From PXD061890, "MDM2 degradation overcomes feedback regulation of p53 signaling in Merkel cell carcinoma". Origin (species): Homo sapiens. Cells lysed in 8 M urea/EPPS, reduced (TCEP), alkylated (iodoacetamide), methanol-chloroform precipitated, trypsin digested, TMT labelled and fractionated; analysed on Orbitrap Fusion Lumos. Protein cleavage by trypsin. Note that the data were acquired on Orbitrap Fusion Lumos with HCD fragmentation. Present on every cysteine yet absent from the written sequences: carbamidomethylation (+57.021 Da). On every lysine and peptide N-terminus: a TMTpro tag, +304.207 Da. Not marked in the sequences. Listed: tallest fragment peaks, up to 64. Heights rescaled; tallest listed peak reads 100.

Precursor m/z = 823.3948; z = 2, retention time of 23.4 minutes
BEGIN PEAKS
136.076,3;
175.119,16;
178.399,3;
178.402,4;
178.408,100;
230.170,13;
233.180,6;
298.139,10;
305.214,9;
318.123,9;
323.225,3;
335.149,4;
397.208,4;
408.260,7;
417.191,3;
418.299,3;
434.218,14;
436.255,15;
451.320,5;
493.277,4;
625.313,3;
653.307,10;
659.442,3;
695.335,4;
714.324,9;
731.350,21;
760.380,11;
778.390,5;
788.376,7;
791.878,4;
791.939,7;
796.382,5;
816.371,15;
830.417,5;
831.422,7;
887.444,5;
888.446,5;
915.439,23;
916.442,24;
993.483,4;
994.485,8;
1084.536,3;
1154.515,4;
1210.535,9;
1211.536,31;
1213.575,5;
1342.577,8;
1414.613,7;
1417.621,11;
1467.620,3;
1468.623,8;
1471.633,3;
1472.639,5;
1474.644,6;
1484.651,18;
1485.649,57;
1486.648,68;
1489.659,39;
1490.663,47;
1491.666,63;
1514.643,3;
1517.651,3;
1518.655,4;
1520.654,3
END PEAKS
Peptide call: MGCYVPAEVCR (confidence 0.99)
Calculated mass: 1644.7747 Da
Precursor error: +0.2 ppm
Matched intensity: 30%
Taxon: Homo sapiens
Precursor neutral mass: 1644.775 Da
Peptide ends: one end was not made by the enzyme
Fragment matches: b5 isotope = 916.44, b5 = 915.44, y6 = 731.35, y1 = 175.12, b4 = 816.37, b1 = 436.26, y3 = 434.22, int PAE = 298.14, b3 = 653.31, y10 = 1210.54, whole tag = 305.21, y6-NH3 = 714.32, y2-NH3 = 318.12, b6-H2O = 994.49, a4 = 788.38, a1 = 408.26, a5 isotope = 888.45, a5 = 887.44, y7 = 830.42, int VPAE = 397.21, y2 = 335.15, b2 = 493.28, y8 = 993.48, Y immonium = 136.08, a3 = 625.31, y3-NH3 = 417.19